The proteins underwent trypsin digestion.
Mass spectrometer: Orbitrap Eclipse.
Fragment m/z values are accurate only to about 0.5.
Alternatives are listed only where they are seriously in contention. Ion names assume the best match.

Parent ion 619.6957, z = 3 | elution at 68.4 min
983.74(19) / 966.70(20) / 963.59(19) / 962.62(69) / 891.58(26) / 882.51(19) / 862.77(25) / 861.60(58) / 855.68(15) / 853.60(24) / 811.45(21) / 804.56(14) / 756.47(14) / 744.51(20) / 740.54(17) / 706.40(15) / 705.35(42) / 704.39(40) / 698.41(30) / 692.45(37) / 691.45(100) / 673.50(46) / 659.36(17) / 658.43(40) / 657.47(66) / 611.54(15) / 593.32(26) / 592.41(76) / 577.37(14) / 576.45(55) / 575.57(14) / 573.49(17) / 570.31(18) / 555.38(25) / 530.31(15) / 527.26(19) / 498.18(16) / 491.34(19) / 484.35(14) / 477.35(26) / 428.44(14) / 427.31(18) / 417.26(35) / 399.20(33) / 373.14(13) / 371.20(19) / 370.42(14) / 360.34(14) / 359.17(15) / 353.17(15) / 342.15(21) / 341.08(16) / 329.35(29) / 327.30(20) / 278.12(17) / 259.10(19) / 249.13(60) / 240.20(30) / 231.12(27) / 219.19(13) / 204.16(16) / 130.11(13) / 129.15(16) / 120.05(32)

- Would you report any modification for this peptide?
  Nope.

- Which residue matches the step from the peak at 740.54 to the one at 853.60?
  Between the peaks lies a gap of 113.06, matching leucine or isoleucine (L/I), for which the residue mass is 113.08.

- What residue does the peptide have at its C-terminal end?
  The residue is arginine (R).

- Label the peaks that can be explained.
  imm. F (120.05); a(1) (129.15); b(3) (327.30); b(8)^2 (427.31); y(5) (576.45); y(5)+i (577.37); y(6) (673.50); b(7) (740.54); y(7) (744.51); b(8) (853.60); y(8) (891.58); b(9) (966.70)

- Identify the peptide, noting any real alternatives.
  RGLLTQALLFAPDASKR - secure, 98%